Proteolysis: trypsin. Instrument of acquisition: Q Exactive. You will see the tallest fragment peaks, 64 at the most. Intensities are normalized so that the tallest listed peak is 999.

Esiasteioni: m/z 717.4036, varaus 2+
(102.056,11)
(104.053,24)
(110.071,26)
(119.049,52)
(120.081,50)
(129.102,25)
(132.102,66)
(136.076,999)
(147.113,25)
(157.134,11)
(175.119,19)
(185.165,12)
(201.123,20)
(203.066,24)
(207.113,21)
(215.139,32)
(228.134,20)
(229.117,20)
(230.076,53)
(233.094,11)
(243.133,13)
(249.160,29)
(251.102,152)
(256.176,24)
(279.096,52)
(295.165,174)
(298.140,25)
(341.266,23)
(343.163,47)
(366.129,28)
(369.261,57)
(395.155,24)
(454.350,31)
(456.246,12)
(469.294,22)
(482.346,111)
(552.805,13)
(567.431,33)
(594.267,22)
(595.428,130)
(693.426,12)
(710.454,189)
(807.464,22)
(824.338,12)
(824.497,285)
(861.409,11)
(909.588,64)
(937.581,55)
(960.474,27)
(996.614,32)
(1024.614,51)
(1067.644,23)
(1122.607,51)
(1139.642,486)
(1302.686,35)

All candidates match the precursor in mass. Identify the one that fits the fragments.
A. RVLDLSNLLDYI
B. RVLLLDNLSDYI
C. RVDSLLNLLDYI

Selected: B, RVLLLDNLSDYI.

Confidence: very strong, 99%
What each peak is: imm(Y) (136.076) | b10+ (1139.642) | b7+ (824.497) | b6+ (710.454) | y2+ (295.165) | int(DY-CO) (251.102) | b5+ (595.428) | b4+ (482.346) | y1+ (132.102) | a8+ (909.588) | b3+ (369.261) | b8+ (937.581) | int(DN) (230.076) | int(DY) (279.096) | b9+ (1024.614) | b10-NH3+ (1122.607) | int(LDN) (343.163) | a5+ (567.431) | a9+ (996.614) | a4+ (454.350) | int(SDY) (366.129) | int(SD) (203.066) | b2+ (256.176) | a3+ (341.266) | b7-NH3+ (807.464) | b8++ (469.294) | int(NL) (228.134) | int(LD) (229.117) | int(LS) (201.123) | int(LLDN) (456.246) | b6-NH3+ (693.426)